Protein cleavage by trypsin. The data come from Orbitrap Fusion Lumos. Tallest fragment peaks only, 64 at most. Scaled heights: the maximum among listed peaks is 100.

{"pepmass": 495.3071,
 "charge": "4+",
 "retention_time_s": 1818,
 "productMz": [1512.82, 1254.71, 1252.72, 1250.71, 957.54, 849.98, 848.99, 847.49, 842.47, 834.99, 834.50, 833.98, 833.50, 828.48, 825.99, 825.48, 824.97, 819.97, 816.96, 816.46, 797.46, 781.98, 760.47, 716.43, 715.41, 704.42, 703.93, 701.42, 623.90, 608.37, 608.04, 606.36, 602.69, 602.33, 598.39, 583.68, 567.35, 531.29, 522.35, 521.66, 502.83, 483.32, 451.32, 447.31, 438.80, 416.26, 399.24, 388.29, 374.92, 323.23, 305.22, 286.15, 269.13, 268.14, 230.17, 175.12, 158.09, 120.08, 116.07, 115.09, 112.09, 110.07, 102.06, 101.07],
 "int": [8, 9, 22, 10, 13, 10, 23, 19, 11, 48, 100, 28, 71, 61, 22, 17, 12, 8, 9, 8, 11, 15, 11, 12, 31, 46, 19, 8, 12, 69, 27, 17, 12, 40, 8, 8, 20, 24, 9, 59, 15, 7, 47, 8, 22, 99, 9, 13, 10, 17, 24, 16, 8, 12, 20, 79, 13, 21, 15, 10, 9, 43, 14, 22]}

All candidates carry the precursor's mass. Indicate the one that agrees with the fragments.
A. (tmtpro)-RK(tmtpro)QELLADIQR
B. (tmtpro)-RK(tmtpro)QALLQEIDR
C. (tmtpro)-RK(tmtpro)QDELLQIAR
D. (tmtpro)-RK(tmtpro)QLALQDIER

It is A, (tmtpro)-RK(tmtpro)QELLADIQR.

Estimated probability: 0.99
Peak identities:
m/z 175.12: y1
m/z 416.26: y3
m/z 531.29: y4
m/z 602.33: y5
m/z 715.41: y6
m/z 957.54: y8
m/z 447.31: b2^2
m/z 483.32: b7^3
m/z 781.98: b8^2
m/z 521.66: b8^3
m/z 158.09: y1-NH3
m/z 286.15: y2-NH3
m/z 399.24: y3-NH3
m/z 438.80: b2-NH3^2
m/z 502.83: b3-NH3^2
m/z 567.35: b4-NH3^2
m/z 623.90: b5-NH3^2
m/z 101.07: imm Q
m/z 102.06: imm E
m/z 112.09: imm R-NH3
m/z 305.22: tag ion